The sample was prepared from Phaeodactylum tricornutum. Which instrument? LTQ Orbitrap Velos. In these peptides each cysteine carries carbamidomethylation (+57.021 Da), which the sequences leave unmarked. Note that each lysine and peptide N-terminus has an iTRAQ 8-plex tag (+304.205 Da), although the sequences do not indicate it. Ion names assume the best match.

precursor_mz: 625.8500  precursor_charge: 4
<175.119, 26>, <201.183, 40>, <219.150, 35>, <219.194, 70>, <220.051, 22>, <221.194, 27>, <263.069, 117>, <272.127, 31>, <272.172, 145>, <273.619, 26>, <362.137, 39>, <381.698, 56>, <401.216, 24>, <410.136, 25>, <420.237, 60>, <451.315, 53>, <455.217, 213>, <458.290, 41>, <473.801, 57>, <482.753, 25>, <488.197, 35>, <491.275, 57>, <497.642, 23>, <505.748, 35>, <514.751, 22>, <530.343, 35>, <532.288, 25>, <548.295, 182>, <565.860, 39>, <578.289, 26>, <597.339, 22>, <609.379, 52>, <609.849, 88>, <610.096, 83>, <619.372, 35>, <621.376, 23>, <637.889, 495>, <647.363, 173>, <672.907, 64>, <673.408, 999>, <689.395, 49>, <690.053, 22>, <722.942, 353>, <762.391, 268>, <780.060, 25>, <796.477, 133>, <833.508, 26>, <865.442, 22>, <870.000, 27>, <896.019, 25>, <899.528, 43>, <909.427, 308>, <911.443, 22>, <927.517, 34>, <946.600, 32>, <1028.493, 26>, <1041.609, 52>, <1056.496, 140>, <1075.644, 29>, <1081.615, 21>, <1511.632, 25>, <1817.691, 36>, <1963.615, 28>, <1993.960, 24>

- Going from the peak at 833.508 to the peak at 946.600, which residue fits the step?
  With a residue mass of 113.084, leucine or isoleucine (L/I) matches the gap of 113.092.

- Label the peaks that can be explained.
  y1 +R at 175.12, y2 +P at 272.17, y3 +E at 401.22, y4 +K at 833.51, y5 +L at 946.60, y5++ at 473.80, y6++ +I at 530.34, y7++ +A at 565.86, y8++ +S at 609.38, y9++ +G at 637.89, y10++ +A at 673.41, y11++ +V at 722.94, y12++ +F at 796.48, y13++ +M[Oxidation] at 870.00, y14++ +D at 927.52, b1 +D at 420.24, b2 +A at 491.28, b3 +G at 548.30, b4 +V at 647.36, b5 +D at 762.39, b6 +M[Oxidation] at 909.43, b7 +F at 1056.50, a4 at 619.37, a7 at 1028.49, parent-CH4SO++++ at 609.85, int(DM[Oxidation]) at 263.07, int(GVD) at 272.13, int(VDM[Oxidation]) at 362.14, int(DM[Oxidation]F) at 410.14, parent-CH4SO++++ isotope at 610.10

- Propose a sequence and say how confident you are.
  DAGVDM[Oxidation]FVAGSAILKEPR (0.99)

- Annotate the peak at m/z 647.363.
  mz=647.363; ion=b4; description=the first 4 residues (DAGV), charge 1+

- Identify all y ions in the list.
  y1, y2, y3, y4, y5, y6, y7, y8, y9, y10, y11, y12, y13 and y14.

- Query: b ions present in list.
  b1, b2, b3, b4, b5, b6 and b7.

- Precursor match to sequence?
  Theory gives m/z 625.8477; the error is then +3.7 ppm.